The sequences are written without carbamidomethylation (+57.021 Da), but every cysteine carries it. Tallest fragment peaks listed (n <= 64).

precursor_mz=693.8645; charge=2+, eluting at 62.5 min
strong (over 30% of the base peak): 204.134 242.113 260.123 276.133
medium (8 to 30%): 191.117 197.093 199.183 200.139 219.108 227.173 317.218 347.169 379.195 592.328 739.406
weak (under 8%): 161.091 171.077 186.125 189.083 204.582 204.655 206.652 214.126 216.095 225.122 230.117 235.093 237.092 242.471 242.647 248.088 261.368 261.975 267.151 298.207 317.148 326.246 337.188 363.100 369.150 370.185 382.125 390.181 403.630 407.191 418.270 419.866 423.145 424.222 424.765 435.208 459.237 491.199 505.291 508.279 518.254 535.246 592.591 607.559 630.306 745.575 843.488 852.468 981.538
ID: STAFQLFSSTLGK
Certainty: 99%
Close rivals: nothing close
Mods: none; Chemical formula: C63H99N15O20; Share of listed intensity explained: 57%; Backbone bonds with an ion: 9 of 12; Protein's organism: Felis catus; Observed mass: 1385.714 Da
Matched peaks:
a2: 161.091
b2-H2O: 171.077
y2-H2O: 186.125
y2: 204.134
b3-H2O: 242.113
b3: 260.123
int FQ: 276.133
y3: 317.218
int AFQ: 347.169
a4: 379.195
b4: 407.191
y4: 418.270
y5: 505.291
b5: 535.246
y6: 592.328
y7: 739.406
y8: 852.468

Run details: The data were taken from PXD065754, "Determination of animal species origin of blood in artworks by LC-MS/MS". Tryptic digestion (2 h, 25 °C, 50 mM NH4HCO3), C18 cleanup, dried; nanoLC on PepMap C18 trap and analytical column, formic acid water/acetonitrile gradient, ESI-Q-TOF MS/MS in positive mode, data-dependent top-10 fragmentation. Digestion: trypsin. The mass spectrometer was timsTOF HT.